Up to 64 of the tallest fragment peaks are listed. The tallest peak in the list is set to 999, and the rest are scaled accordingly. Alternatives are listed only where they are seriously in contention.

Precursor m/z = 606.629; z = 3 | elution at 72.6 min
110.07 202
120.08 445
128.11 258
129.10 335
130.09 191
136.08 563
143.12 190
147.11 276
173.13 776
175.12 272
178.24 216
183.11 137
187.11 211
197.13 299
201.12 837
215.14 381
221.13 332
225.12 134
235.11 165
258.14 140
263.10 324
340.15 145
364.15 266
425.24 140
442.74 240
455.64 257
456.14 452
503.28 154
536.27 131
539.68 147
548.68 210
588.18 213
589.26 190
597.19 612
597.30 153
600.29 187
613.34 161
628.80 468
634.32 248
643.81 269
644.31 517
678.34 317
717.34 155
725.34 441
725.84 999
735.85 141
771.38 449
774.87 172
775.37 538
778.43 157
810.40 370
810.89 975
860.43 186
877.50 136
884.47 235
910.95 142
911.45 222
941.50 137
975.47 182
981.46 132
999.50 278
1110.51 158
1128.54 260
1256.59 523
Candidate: VTFDVGAEDIHMNIEK 0.99
Formula: C79H124N20O27S; Share of listed intensity explained: 37%; Cleavages seen: 12 of 15; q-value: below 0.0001; Stretches of unproven order: V1-T2, N13-E15
Fragment assignments:
| m/z | ion |
|---|---|
| 110.07 | immonium H |
| 120.08 | immonium F |
| 129.10 | y1-H2O |
| 130.09 | y1-NH3 |
| 147.11 | y1 |
| 173.13 | a2 |
| 183.11 | b2-H2O |
| 201.12 | b2 |
| 258.14 | y2-H2O |
| 364.15 | int. TFD |
| 442.74 | y7^2 |
| 503.28 | y4 |
| 600.29 | y10^2 |
| 628.80 | y11^2 |
| 634.32 | y5 |
| 678.34 | y12^2 |
| 735.85 | y13^2 |
| 771.38 | y6 |
| 884.47 | y7 |
| 999.50 | y8 |
| 1128.54 | y9 |
| 1256.59 | y11 |

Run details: Species of origin: Moorella thermoacetica ATCC 39073. Protease: trypsin. The spectra come from Orbitrap Fusion Lumos, and fragmentation was by HCD.